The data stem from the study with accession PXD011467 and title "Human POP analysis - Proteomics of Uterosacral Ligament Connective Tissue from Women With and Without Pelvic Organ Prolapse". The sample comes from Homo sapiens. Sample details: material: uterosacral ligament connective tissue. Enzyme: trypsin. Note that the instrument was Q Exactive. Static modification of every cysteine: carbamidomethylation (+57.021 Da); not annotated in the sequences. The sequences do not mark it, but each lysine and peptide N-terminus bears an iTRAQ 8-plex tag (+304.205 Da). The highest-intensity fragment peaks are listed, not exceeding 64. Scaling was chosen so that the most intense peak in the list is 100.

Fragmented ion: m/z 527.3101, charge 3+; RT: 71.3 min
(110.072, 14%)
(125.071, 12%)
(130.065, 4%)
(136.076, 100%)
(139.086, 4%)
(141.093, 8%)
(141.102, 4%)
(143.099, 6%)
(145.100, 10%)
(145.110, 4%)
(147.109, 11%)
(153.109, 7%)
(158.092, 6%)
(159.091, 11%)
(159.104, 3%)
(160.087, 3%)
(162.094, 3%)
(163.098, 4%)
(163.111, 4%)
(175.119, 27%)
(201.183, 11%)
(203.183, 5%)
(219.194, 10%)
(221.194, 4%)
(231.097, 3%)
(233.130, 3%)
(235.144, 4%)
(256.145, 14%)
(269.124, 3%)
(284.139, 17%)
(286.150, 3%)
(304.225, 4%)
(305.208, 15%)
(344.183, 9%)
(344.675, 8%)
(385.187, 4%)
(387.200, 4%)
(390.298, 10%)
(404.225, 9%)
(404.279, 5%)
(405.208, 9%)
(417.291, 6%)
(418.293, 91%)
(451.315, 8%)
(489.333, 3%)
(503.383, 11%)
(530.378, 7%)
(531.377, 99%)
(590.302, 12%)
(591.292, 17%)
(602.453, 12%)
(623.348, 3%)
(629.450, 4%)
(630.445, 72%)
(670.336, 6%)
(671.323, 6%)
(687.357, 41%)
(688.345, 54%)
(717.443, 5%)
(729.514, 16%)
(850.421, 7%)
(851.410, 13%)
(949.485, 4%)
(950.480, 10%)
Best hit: LLVVYPWTQR at M+1 (favoured, 80%)
Peak identities:
136.076	immonium Y
158.092	y1-17
159.091	immonium W
175.119	y1
256.145	internal-PW-28
284.139	internal-PW
286.150	y2-17
344.183	y5^2+
385.187	internal-PWT
387.200	y3-17
390.298	a1
404.225	y3
418.293	b1
503.383	a2
531.377	b2
590.302	y4
602.453	a3
630.445	b3
670.336	y5-17
687.357	y5
729.514	b4
850.421	y6
949.485	y7